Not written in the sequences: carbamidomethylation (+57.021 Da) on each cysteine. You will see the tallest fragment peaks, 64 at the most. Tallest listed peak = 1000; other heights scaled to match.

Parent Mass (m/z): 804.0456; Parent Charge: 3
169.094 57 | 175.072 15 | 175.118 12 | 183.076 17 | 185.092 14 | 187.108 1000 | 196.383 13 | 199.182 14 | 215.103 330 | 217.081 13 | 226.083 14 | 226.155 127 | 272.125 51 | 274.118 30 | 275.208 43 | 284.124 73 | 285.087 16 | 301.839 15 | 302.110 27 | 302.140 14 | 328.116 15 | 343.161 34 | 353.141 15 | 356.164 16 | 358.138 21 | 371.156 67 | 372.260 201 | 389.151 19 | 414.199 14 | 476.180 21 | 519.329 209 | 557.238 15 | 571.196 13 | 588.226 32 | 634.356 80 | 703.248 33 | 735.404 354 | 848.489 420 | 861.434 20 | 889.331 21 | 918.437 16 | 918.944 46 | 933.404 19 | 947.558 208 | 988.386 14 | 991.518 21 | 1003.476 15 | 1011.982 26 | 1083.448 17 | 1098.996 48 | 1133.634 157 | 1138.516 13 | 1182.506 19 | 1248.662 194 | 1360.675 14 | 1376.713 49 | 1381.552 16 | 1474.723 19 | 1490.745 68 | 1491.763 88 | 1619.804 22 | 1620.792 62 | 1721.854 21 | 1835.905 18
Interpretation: DVSSWDTENQDWVITDFPKK
How sure: firm, 99%
Close rivals: -
Mods: none
Elemental formula: C108H156N26O37
Monoisotopic mass: 2409.1125 Da
Precursor error: +1.0 ppm
Share of listed intensity explained: 78%
Bond coverage: 13 of 19
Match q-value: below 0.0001
Measured neutral mass: 2409.115 Da
Order taken from the database: D1-V2, S3-W5, D6-T7, E8-N9
Ion assignments: 175.072 = SS internal | 187.108 = a2+ | 215.103 = b2+ | 217.081 = DT internal | 226.155 = PK internal | 274.118 = SW internal | 275.208 = y2+ | 284.124 = b3-H2O+ | 358.138 = NQD internal | 371.156 = b4-H2O+ | 372.260 = y3+ | 476.180 = SSWD internal | 519.329 = y4+ | 557.238 = b5-H2O+ | 634.356 = y5+ | 735.404 = y6+ | 848.489 = y7+ | 918.437 = y15++ | 947.558 = y8+ | 1133.634 = y9+ | 1248.662 = y10+ | 1376.713 = y11+ | 1619.804 = y13+

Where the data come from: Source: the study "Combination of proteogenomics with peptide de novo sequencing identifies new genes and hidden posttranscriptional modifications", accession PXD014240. The biological material was derived from Sordaria macrospora. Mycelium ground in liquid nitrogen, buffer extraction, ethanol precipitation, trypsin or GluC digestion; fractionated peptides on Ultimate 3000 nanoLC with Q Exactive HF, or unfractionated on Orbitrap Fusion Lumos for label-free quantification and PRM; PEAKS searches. Digestion enzyme: trypsin.